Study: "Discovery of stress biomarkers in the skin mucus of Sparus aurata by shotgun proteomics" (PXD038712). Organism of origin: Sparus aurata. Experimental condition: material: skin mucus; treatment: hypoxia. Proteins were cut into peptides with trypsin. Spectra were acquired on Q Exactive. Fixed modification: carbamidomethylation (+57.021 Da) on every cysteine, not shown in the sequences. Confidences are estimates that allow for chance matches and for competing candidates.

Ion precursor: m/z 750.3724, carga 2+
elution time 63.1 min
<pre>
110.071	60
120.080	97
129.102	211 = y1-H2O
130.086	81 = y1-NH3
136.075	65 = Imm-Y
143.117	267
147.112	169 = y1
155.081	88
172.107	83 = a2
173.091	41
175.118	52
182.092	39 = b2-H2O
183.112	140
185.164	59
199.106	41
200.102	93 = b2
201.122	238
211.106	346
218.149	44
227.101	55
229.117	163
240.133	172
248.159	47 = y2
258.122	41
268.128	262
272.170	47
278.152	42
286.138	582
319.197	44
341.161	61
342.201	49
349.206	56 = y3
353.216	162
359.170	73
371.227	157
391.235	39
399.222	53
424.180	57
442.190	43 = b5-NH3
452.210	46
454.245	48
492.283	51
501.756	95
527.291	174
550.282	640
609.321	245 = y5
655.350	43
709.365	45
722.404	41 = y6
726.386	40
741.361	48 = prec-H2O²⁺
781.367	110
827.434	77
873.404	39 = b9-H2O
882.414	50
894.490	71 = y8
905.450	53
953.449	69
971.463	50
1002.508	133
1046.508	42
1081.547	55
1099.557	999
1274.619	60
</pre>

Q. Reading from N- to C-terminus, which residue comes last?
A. K, lysine.

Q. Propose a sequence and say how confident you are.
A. QASATM(ox)TALPYTTK (prob. 0.99)